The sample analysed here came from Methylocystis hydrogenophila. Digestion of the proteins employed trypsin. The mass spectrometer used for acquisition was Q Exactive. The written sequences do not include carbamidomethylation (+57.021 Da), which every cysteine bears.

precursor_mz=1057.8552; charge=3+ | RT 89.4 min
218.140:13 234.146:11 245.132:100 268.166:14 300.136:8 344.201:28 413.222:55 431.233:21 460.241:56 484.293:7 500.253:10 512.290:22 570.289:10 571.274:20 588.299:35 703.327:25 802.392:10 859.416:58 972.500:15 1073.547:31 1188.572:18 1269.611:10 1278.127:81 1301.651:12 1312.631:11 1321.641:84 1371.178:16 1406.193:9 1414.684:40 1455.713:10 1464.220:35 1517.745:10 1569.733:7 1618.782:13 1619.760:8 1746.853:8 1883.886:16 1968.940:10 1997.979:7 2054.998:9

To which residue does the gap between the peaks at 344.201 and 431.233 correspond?
Observed difference: 87.032. Matching residue: serine (S). Residue mass: 87.032.

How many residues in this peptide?
Its length is 29 residues.

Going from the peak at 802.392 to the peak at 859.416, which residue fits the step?
Gap: 57.024 | Match: glycine (G) | Residue mass: 57.021

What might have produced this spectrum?
MIVSVSPQEGFLHQTSELDTLGVDQPESK - almost certain, 99%

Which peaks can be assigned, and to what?
245.132 b2, 1321.641 y24(2+), 1278.127 y23(2+), 859.416 y8, 460.241 y4, 413.222 b4-18, 1414.684 y26(2+), 588.299 y5, 1464.220 y27(2+), 1073.547 y10, 344.201 b3, 703.327 y6, 512.290 b5-18, 431.233 b4, 571.274 y5-17, 1188.572 y11, 1371.178 y25(2+), 1883.886 y17, 972.500 y9, 1618.782 y15, 1301.651 y12, 1312.631 y24-18(2+), 234.146 y2, 1455.713 y27-17(2+), 802.392 y7, 1269.611 y23-17(2+), 570.289 y5-18, 1517.745 y14, 1746.853 y16

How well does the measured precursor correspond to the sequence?
Compared with the calculated m/z (1057.8553), the error amounts to -0.1 ppm.